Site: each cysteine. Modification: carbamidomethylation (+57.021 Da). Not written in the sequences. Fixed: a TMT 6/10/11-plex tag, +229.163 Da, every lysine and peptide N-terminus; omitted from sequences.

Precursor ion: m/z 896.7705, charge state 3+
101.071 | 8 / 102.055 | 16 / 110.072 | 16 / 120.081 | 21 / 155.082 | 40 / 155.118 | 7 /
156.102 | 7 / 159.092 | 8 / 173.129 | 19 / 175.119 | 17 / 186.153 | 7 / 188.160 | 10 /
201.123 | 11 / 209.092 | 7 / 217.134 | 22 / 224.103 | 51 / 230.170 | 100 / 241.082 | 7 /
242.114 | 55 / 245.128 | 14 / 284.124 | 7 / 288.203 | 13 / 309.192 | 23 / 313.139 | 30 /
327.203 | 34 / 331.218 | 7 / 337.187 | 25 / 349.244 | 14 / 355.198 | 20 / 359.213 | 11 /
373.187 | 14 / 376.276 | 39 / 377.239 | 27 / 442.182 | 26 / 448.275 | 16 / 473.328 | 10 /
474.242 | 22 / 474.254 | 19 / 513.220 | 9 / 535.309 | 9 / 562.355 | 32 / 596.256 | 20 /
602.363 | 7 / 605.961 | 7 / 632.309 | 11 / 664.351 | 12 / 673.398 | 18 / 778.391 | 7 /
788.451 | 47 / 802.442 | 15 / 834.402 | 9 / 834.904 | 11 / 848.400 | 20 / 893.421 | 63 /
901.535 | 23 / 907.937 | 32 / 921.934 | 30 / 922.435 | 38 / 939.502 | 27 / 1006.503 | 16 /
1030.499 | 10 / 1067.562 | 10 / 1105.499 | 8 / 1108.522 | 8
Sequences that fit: {"EDGTWGTEHREPAFPFQPGSIT": "70%", "something else": "30%"}
Labelled peaks:
230.170	whole tag
922.435	b(14) 2+ 13C
921.934	b(14) 2+
474.242	b(2)
120.081	Imm-F
848.400	b(13) 2+
474.254	y(5)
110.072	Imm-H
102.055	y(1)-H2O
359.213	b(1)
632.309	b(4)
101.071	Imm-Q
1105.499	b(8)
159.092	Imm-W
331.218	a(1)

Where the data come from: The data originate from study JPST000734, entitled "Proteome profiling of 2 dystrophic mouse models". Material from Mus musculus was analysed. The sample: strain: C57BL/6 background; material: tibialis anterior muscle; health: mixed: healthy and Duchenne muscular dystrophy models; time: 16 weeks of age; multiplexed genotypes: wild type, mdx, mdx52 (3 mice each); fraction: IEF fraction 30. The protein sample was treated with trypsin for digestion. Which instrument and fragmentation? Q Exactive and HCD.